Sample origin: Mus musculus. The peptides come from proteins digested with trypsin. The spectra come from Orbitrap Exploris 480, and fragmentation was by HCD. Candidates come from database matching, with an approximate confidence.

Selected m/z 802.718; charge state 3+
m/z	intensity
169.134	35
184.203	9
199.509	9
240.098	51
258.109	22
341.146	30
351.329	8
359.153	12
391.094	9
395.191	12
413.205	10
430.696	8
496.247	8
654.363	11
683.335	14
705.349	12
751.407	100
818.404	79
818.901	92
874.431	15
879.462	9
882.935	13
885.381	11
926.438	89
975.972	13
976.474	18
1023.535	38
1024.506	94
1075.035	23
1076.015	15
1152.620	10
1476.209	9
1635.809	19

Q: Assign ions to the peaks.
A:
- 654.363: y6
- 751.407: y7
- 879.462: y8
- 1023.535: y10
- 705.349: y13++
- 1635.809: y15
- 818.404: y15++
- 882.935: y16++
- 926.438: y17++
- 975.972: y18++
- 1024.506: y19++
- 683.335: y19+++
- 1075.035: y20++
- 258.109: b2
- 359.153: b3
- 240.098: b2-H2O
- 341.146: b3-H2O
- 413.205: internal PVSE
- 818.901: y15++ M+1
- 976.474: y18++ M+1

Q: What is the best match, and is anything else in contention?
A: EQTPVSEPEEEKGSQPGPPVER (0.99)